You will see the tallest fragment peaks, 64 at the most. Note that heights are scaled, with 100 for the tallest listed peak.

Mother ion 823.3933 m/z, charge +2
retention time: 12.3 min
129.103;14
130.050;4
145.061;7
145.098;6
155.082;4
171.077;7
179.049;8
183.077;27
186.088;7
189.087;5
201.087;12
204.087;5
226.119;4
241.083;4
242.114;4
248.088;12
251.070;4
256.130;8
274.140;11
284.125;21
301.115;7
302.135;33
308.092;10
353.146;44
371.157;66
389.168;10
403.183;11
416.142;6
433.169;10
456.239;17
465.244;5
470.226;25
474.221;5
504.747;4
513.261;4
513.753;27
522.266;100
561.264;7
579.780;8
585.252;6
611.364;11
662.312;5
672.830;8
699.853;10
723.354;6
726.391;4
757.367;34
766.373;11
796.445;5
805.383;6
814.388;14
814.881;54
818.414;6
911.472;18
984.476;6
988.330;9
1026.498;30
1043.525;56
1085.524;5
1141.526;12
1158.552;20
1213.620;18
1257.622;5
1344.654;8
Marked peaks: 248.088 -> y2, 433.169 -> y4, 561.264 -> y5, 662.312 -> y6, 818.414 -> y7, 1043.525 -> y9, 522.266 -> y9++, 1158.552 -> y10, 579.780 -> y10++, 1257.622 -> y11, 1344.654 -> y12, 672.830 -> y12++, 723.354 -> y13++, 130.050 -> b1, 201.087 -> b2, 302.135 -> b3, 389.168 -> b4, 984.476 -> b9, 1085.524 -> b10, 1213.620 -> b11, 699.853 -> b13++, 757.367 -> b14++, 416.142 -> y4-NH3, 1026.498 -> y9-NH3, 513.261 -> y9-H2O++, 513.753 -> y9-NH3++, 1141.526 -> y10-NH3, 183.077 -> b2-H2O, 284.125 -> b3-H2O, 371.157 -> b4-H2O, 470.226 -> b5-H2O, 585.252 -> b6-H2O, 274.140 -> a3, 814.388 -> parent-H2O++, 814.881 -> parent-NH3++, 171.077 -> internal TS-H2O, 186.088 -> internal GQ, 189.087 -> internal TS, 226.119 -> internal PQ, 301.115 -> internal GQD, 403.183 -> internal TSVD, 611.364 -> internal PQRTK
Assignment: (+42.01)-SATSVDPQRTKGQDN
Posterior probability: 99%
Mods: acetylation on the N-terminus; Molecular formula: C65H108N22O28; Intensity explained: 78%; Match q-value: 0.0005

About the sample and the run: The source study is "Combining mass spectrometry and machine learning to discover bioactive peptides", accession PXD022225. Species sampled: Mus musculus. Recorded for this sample: material: liver; strain: C57BL/KS; genotype: Lepr db/+; health: lean control; time: age 15 weeks. Enzyme: none (no digestion step). The spectra were recorded with HCD fragmentation.